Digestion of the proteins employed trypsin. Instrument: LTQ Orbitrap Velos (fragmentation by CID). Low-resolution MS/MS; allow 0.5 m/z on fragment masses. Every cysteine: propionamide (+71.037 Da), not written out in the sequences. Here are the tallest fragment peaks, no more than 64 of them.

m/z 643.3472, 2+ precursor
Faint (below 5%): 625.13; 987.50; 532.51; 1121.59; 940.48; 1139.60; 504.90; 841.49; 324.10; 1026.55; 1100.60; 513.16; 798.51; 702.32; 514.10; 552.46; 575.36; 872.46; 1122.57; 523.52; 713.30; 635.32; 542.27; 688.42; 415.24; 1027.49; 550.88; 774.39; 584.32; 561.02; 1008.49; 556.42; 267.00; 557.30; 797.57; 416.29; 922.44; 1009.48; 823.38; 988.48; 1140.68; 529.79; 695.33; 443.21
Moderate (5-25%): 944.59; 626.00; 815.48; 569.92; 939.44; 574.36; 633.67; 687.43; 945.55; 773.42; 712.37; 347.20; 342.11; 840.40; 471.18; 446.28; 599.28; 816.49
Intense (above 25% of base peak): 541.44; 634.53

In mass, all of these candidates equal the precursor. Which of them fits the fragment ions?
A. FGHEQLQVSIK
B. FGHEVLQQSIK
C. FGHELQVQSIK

A, peptide FGHEQLQVSIK. The counts of b and y ions that match are 17 for A, 11 for B and 15 for C.

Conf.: firm, 99%
Fragment assignments: 324.10 [b3-18] | 342.11 [b3] | 347.20 [y3] | 446.28 [y4] | 471.18 [b4] | 541.44 [y9^2] | 569.92 [y10^2] | 574.36 [y5] | 575.36 [y5+i] | 599.28 [b5] | 634.53 [prec-18^2] | 687.43 [y6] | 688.42 [y6+i] | 695.33 [b6-17] | 712.37 [b6] | 713.30 [b6+i] | 798.51 [y7-17] | 815.48 [y7] | 816.49 [y7+i] | 823.38 [b7-17] | 840.40 [b7] | 841.49 [b7+i] | 922.44 [b8-17] | 939.44 [b8] | 940.48 [b8+i] | 944.59 [y8] | 945.55 [y8+i] | 1008.49 [b9-18] | 1026.55 [b9] | 1027.49 [b9+i] | 1139.60 [b10] | 1140.68 [b10+i]